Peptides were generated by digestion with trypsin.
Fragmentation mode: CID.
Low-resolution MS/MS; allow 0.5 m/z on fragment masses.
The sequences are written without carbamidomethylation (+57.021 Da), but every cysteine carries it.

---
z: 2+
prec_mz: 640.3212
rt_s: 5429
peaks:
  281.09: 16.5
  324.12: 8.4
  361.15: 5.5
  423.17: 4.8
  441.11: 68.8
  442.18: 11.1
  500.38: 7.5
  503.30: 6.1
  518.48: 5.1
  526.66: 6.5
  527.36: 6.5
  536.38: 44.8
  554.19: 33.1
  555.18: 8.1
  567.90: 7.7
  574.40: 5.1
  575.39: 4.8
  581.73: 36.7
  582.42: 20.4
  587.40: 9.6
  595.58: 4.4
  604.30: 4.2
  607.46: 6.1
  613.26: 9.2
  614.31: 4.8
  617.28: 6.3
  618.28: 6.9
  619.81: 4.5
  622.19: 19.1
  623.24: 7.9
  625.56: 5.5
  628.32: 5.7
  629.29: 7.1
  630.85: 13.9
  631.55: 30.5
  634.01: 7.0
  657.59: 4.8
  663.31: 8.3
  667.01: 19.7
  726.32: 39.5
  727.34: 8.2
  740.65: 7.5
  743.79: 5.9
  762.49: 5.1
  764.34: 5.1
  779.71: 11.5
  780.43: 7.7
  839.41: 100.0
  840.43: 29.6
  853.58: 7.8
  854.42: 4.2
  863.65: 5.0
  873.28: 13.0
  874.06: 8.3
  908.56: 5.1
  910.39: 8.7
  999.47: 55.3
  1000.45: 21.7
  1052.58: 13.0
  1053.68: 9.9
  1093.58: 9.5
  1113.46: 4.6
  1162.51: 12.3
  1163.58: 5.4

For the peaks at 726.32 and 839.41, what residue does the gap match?
Spacing 113.09 -> leucine or isoleucine (L/I), residue mass 113.08.

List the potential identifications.
QAGLGGEIICYV (0.98)

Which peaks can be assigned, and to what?
mz,ion
281.09,y2
441.11,y3
554.19,y4
910.39,y8
613.26,b7
726.32,b8
839.41,b9
999.47,b10
1162.51,b11
423.17,y3-H2O
631.55,precursor-H2O++
442.18,y3 iso1
555.18,y4 iso1
614.31,b7 iso1
727.34,b8 iso1
840.43,b9 iso1
1000.45,b10 iso1
1163.58,b11 iso1